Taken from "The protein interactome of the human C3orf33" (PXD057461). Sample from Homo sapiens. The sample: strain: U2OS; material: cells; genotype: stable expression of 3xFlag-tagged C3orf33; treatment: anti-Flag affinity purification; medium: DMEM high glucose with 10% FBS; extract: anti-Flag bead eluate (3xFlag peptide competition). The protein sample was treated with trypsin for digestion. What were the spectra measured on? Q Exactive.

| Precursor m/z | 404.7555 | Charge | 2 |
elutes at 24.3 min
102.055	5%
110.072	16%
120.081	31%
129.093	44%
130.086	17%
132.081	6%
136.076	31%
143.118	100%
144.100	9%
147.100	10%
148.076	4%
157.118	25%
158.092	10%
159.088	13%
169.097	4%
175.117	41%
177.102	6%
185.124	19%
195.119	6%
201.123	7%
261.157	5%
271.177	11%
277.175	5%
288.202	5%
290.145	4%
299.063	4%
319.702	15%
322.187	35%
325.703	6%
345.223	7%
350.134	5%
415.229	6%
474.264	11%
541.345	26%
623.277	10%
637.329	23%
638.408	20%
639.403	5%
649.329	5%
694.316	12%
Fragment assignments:
mz,ion
143.118,a1
158.092,y1-17
175.117,y1
271.177,y5^2
319.702,y6^2
345.223,y3
541.345,y5
Peptide: [Carbamidomethyl]-IPPVAVR - 0.90
Modified residues: carbamidomethylation on the N-terminus | Elemental formula: C37H65N11O9 | Monoisotopic mass: 807.4967 Da | Precursor error: -0.3 ppm | Bonds covered: 4 of 6 | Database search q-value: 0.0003